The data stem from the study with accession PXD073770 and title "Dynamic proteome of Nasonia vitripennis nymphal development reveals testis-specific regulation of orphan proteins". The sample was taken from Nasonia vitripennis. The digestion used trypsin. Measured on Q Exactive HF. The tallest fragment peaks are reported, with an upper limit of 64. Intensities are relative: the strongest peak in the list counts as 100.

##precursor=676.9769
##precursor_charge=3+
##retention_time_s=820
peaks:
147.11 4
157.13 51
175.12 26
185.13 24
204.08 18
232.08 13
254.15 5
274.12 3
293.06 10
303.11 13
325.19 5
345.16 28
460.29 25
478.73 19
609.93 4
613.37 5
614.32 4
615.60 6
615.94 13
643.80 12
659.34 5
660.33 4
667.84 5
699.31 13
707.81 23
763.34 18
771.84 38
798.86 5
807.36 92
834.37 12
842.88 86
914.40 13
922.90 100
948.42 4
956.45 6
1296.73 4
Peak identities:
157.13  a2
175.12  y1
185.13  b2
204.08  internal C[Carbamidomethyl]A-28
232.08  internal C[Carbamidomethyl]A
274.12  internal LC[Carbamidomethyl]
303.11  internal C[Carbamidomethyl]AA
345.16  b3
478.73  y7(2+)
615.60  y15(3+)
615.94  y15(3+) M+1
643.80  y10(2+)
699.31  y11-17(2+)
707.81  y11(2+)
763.34  y12-17(2+)
771.84  y12(2+)
798.86  y13-17(2+)
807.36  y13(2+)
834.37  y14-17(2+)
842.88  y14(2+)
914.40  y15-17(2+)
922.90  y15(2+)
956.45  y7
Proposed sequence: ALC[Carbamidomethyl]AAQQNTDERETHER (very strong, 99%)
Precursor mass error: +0.5 ppm
Share of listed intensity explained: 88%
Bonds covered: 8 of 16
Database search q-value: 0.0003
Order not fixed by the main ion series: A1-L2, N8-D10, E11-E16